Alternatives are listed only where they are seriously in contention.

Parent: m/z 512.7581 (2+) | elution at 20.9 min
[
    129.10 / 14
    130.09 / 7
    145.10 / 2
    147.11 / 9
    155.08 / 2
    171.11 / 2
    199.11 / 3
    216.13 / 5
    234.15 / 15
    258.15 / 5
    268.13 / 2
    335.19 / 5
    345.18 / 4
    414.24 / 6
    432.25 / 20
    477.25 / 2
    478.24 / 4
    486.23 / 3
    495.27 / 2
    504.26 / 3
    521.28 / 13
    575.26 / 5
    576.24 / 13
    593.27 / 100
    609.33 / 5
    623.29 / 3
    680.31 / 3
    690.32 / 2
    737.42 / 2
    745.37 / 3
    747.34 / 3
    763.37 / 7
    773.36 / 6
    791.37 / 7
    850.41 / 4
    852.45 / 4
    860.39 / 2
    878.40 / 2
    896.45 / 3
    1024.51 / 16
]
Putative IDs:
1. RSFSDPTSK: confident
Molecular formula: C43H69N13O16; Mass error: +3.0 ppm; Explained intensity: 80%; Taxon: Homo sapiens; Residues the ladder does not order: R1-S4
Interpreted peaks: y1 +K (147.11); y2 +S (234.15); y3 +T (335.19); y4 +P (432.25); b4 (478.24); b5 +D (593.27); b6 +P (690.32); b7 +T (791.37); b8 +S (878.40); y1-H2O (129.10); y1-NH3 (130.09); y2-H2O (216.13); y4-H2O (414.24); b5-H2O (575.26); b5-NH3 (576.24); b7-H2O (773.36); b8-H2O (860.39); a7 (763.37); a8 (850.41); precursor (1024.51); int PT-CO (171.11); int PT (199.11)

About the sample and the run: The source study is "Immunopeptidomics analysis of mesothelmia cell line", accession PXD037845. The sample under study is from Homo sapiens. Cryomilled cells lysed in IGEPAL buffer; HLA-I complexes captured with W6/32 antibody, eluted with 10% acetic acid, RP-HPLC fractionated into 48 fractions concatenated to 10; nanoLC C18 Orbitrap Fusion DDA, HCD, no enzyme. The peptides under study were measured in the absence of a protease digestion step. The spectra were recorded on Orbitrap Fusion.